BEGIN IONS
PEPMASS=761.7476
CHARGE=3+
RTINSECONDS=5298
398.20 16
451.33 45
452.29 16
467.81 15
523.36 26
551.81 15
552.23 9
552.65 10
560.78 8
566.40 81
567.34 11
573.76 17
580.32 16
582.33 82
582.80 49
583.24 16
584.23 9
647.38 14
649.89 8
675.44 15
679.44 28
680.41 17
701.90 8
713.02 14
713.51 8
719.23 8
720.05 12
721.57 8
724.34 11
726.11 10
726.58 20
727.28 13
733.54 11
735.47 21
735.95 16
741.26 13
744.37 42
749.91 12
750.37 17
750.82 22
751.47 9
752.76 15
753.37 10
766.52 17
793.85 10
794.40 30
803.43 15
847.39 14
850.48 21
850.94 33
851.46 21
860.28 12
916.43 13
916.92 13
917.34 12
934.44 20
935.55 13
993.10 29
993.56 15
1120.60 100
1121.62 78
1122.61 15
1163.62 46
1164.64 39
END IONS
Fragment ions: {"y1 +K(tmtpro)": 451.33, "y2 +D": 566.40, "y3 +L": 679.44, "y4 +S": 766.52, "y8": 1163.62, "y8^2": 582.33, "y9^2 +W": 675.44, "b2 +(tmtpro)-FA": 523.36, "b4 +PL": 733.54, "b7 +NSW": 1120.60, "b7^2": 560.78, "b10^2 +PDN": 724.34, "b13-18^2": 850.48, "y14^2 or b6-18": 916.43, "y2 iso1": 567.34, "b7 iso1": 1121.62, "y8 iso1": 1164.64}
Suggested sequence: (tmtpro)-FAPLNSWPDNASLDK(tmtpro)
Match confidence: 99%
PTMs: a TMTpro tag on the N-terminus and a TMTpro tag on K15
Molecular formula: C92[13C]14H161N21[15N]4O30
Theoretical neutral mass: 2282.2192 Da
Explained intensity: 45%
Backbone bonds with an ion: 9 of 14
Protein: Catalase-peroxidase (katG, A0A291Q0V3)
Measured neutral mass: 2282.221 Da
Order not fixed by the main ion series: F1-A2, P3-L4, N5-S6, P8-N10

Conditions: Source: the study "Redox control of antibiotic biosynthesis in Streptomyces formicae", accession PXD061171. Organism: Streptomyces formicae. The sample: material: whole-cell biomass; medium: SFM agar; time: 5 days growth. Protein cleavage by trypsin. Acquisition: CID on Orbitrap Eclipse. Low-resolution MS/MS; allow 0.5 m/z on fragment masses.